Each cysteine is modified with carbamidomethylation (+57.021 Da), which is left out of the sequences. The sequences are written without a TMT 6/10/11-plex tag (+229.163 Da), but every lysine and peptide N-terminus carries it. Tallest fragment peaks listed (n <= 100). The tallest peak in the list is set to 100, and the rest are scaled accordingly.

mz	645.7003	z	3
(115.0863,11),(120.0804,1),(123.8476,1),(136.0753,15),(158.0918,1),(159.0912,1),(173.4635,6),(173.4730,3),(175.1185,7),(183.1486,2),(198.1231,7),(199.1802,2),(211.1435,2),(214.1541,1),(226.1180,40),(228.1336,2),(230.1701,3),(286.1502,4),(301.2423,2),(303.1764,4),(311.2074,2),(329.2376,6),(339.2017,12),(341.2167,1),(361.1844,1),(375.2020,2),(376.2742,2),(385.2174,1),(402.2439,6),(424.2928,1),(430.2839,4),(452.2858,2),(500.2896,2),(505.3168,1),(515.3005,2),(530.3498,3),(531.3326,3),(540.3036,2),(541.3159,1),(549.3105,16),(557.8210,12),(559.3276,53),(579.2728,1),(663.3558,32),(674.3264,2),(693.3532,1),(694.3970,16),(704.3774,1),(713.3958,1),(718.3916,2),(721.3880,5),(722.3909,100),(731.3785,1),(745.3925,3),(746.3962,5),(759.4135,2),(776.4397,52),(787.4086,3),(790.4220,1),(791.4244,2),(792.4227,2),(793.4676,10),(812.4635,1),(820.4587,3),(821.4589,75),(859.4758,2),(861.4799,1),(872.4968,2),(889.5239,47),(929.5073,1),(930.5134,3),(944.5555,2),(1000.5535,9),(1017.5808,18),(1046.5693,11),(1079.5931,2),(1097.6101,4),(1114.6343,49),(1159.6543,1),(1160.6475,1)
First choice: VTEYVPQIINFVQR
ID confidence: high
Runners-up: none
Mods: only the fixed ones | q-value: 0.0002 | Observed mass: 1934.079 Da | Stretches of unproven order: none
Fragment annotation:
* 175.1185 = y1 +R
* 303.1764 = y2 +Q
* 402.2439 = y3 +V
* 549.3105 = y4 +F
* 663.3558 = y5 +N
* 776.4397 = y6 +I
* 889.5239 = y7 +I
* 1017.5808 = y8 +Q
* 1114.6343 = y9 +P
* 557.8210 = y9^2
* 329.2376 = b1 +V
* 430.2839 = b2 +T
* 559.3276 = b3 +E
* 722.3909 = b4 +Y
* 821.4589 = b5 +V
* 1046.5693 = b7 +PQ
* 1159.6543 = b8 +I
* 158.0918 = y1-NH3
* 286.1502 = y2-NH3
* 385.2174 = y3-NH3
* 759.4135 = y6-NH3
* 872.4968 = y7-NH3
* 1000.5535 = y8-NH3
* 1097.6101 = y9-NH3
* 541.3159 = b3-H2O
* 704.3774 = b4-H2O
* 301.2423 = a1
* 531.3326 = a3
* 694.3970 = a4
* 793.4676 = a5
* 198.1231 = internal PQ-CO
* 226.1180 = internal PQ
* 228.1336 = internal IN
* 339.2017 = internal PQI
* 341.2167 = internal IIN
* 361.1844 = internal NFV
* 375.2020 = internal INF
* 452.2858 = internal PQII
* 713.3958 = internal PQIINF
* 120.0804 = imm. F
* 136.0753 = imm. Y
* 230.1701 = tag ion
* 1160.6475 = b8 13C

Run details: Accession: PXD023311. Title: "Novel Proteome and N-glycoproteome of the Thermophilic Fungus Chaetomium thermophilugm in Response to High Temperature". Taxon: Thermochaetoides thermophila. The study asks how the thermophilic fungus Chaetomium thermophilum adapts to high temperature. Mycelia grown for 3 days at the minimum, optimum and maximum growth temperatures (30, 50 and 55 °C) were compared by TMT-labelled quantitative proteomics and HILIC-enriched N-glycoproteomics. Sample details: strain: CGMCC 3.17990; material: mycelium; medium: CCM medium; time: 3 days growth; temperature: 30, 50 and 55 °C mixed in one TMT set; fraction: 9. The digestion used trypsin. Tandem mass spectra were obtained on Q Exactive Plus by means of HCD fragmentation.